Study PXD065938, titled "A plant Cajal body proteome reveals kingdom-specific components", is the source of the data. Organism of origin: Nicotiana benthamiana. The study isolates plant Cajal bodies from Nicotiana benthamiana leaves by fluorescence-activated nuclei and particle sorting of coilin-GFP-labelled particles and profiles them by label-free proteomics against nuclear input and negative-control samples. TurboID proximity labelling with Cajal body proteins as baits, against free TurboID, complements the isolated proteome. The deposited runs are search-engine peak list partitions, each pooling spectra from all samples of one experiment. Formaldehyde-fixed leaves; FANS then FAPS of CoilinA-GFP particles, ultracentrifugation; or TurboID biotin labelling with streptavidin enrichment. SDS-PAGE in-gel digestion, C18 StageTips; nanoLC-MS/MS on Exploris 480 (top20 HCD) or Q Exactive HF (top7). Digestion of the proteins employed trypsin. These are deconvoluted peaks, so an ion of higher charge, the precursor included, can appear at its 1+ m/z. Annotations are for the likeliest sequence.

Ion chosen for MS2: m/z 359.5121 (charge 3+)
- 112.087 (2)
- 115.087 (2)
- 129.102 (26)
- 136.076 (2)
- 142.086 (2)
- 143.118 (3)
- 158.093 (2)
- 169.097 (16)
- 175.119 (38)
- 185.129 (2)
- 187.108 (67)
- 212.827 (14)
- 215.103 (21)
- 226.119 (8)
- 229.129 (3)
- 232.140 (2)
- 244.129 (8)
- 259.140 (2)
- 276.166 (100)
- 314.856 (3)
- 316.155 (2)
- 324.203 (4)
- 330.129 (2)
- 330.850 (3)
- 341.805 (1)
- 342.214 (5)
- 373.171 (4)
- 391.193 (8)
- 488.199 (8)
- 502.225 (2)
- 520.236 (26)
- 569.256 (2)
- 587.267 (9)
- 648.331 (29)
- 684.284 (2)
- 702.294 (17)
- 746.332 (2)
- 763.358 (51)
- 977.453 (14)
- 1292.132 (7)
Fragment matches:
175.119 → y1
276.166 → y2
391.193 → y3
520.236 → y4
648.331 → y5
763.358 → y6
977.453 → y8
215.103 → b2
158.093 → y1-NH3
259.140 → y2-NH3
502.225 → y4-H2O
316.155 → y5-NH3++
746.332 → y6-NH3
187.108 → a2
244.129 → int. DK
330.129 → int. DVD
373.171 → int. DKE
488.199 → int. DKED
112.087 → R-NH3 immonium
Sequence: VDVDKEDTR
Reliability: 0.99
Monoisotopic mass: 1075.5146 Da | Mass error: -0.1 ppm | Intensity explained: 74% | Measured neutral mass: 1075.514 Da | Order not fixed by the main ion series: none